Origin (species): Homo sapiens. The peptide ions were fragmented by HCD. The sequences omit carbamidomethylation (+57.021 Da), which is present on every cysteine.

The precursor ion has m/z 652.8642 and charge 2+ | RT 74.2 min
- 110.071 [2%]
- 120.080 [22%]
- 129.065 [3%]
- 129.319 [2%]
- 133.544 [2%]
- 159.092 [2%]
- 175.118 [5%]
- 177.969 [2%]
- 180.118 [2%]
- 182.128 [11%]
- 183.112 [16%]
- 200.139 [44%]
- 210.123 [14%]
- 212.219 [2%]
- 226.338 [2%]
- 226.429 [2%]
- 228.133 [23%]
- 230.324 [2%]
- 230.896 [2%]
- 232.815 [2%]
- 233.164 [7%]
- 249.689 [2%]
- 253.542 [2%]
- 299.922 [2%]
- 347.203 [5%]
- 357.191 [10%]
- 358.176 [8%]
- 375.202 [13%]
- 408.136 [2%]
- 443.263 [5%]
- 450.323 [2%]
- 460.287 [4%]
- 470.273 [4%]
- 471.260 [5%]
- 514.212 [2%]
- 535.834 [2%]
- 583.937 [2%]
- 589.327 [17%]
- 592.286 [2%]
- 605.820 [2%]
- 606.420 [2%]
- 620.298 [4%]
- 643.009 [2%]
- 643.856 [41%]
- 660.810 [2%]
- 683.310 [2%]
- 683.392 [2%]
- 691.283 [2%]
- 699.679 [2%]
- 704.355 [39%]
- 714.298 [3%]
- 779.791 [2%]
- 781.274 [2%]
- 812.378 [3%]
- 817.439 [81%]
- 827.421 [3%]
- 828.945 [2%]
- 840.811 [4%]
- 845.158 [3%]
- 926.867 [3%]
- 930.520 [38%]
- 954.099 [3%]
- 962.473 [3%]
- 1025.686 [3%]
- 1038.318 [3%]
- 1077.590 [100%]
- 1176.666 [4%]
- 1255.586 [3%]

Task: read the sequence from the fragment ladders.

The precursor ion (m/z 652.8642, charge 2+) has a neutral mass of 1303.714 Da.

y ions read from the C-terminal end; the starting point is water plus a proton (19.018):
y1 175.118: +156.100 = R
y3 347.203: +172.085 = a gap, perhaps A + T
y4 460.287: +113.084 = L/I
y5 589.327: +129.040 = E
y6 704.355: +115.028 = D
y7 817.439: +113.084 = L/I
y8 930.520: +113.081 = L/I
y9 1077.590: +147.070 = F
y10 1176.666: +99.076 = V
Between the last y ion and the whole peptide (MH+): 128.06 = Q

b ladder from the N-terminus, baseline proton = 1.007:
b2 228.133: +227.126 = a gap, perhaps A + R, or L/I + N, or Q + V
b3 375.202: +147.069 = F

These singly charged ions give only part of the sequence: QVFLLDEL[gap 172.085]R. Mass does not tell L from I, so L stands for either.

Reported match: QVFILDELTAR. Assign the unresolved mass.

172.085 Da is TA, whose residues add up to 172.085.
Peptide mass: 1303.714 Da (calculated).

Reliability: confident
What each peak is: Imm-F 120.080; y1 175.118; a2 200.139; b2-H2O 210.123; b2 228.133; y3 347.203; b3-H2O 357.191; b3-NH3 358.176; b3 375.202; y4-NH3 443.263; y4 460.287; b4-H2O 470.273; b4-NH3 471.260; y5 589.327; prec-H2O++ 643.856; y6 704.355; y7 817.439; b7-H2O 827.421; y8 930.520; y9 1077.590; y10 1176.666